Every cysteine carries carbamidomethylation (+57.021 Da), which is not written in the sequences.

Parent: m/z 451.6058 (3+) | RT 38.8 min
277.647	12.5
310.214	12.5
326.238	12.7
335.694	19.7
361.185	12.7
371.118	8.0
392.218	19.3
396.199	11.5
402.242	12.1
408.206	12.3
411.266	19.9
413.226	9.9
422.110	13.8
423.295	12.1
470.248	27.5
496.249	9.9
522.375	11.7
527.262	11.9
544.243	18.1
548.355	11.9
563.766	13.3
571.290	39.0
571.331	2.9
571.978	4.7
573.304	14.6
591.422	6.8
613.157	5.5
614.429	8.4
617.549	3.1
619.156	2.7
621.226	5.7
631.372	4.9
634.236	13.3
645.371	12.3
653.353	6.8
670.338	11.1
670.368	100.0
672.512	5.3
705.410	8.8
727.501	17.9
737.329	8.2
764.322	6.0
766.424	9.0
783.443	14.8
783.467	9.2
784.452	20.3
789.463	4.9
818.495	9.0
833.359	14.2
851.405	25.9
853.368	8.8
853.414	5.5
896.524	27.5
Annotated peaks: 670.368: y6, 571.290: y5, 470.248: y4, 896.524: y8, 783.443: y7, 310.214: int. IPV, 423.295: int. IPVI, 396.199: y3-NH3, 413.226: y3, 766.424: y7-NH3
First choice: FIPVILVTGHTR
Conf.: 99%
Modifications: none; Calculated monoisotopic mass: 1351.7976 Da; Precursor mass error: -1.5 ppm; Share of listed intensity explained: 36%; Cleavages seen: 6 of 11; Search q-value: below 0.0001; Residues whose order the peaks leave open: F1-V4, H10-R12

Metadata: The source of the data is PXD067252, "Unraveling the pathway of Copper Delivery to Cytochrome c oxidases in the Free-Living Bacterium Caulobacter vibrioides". Biological source: Caulobacter vibrioides NA1000. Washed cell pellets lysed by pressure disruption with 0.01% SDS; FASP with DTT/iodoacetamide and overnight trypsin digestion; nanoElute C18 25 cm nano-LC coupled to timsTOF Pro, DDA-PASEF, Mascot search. Sample details: strain: NA1000; material: whole cells. Peptides were produced with trypsin as the protease. Tandem mass spectra were obtained on timsTOF Pro.